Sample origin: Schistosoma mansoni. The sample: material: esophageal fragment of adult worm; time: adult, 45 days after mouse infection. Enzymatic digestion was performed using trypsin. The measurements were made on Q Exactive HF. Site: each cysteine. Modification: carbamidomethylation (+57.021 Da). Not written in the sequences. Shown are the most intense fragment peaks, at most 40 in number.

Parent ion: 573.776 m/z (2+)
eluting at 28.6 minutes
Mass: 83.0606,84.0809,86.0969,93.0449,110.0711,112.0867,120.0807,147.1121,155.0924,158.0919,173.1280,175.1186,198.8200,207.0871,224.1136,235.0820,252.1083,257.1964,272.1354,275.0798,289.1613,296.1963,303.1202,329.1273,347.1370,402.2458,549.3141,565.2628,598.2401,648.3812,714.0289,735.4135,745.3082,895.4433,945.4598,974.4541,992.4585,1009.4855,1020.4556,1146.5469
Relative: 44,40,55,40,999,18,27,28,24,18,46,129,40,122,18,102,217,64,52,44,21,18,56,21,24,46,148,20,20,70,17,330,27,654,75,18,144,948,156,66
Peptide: HNCSVFINR
Probability: 0.99
Other contenders: nothing close
Modified residues: only the fixed ones | Formula: C48H75N17O14S | Matched intensity: 84% | Protein match: T-complex protein 1 subunit beta (G4VQK1) | Protein's organism: Schistosoma mansoni | Precursor neutral mass: 1145.537 Da
Matched peaks:
y1 +R 175.1186
y2 +N 289.1613
y3 +I 402.2458
y4 +F 549.3141
y5 +V 648.3812
y6 +S 735.4135
y7 +C 895.4433
y8 +N 1009.4855
b2 +HN 252.1083
b5 +CSV 598.2401
b6 +F 745.3082
y1-NH3 158.0919
y2-NH3 272.1354
y8-NH3 992.4585
b2-NH3 235.0820
a2 224.1136
parent-NH3++ 565.2628
parent 1146.5469
internal NC 275.0798
internal CSV-H2O 329.1273
internal CSV 347.1370
imm(L/I) 86.0969
imm(H) 110.0711
imm(R-NH3) 112.0867
imm(F) 120.0807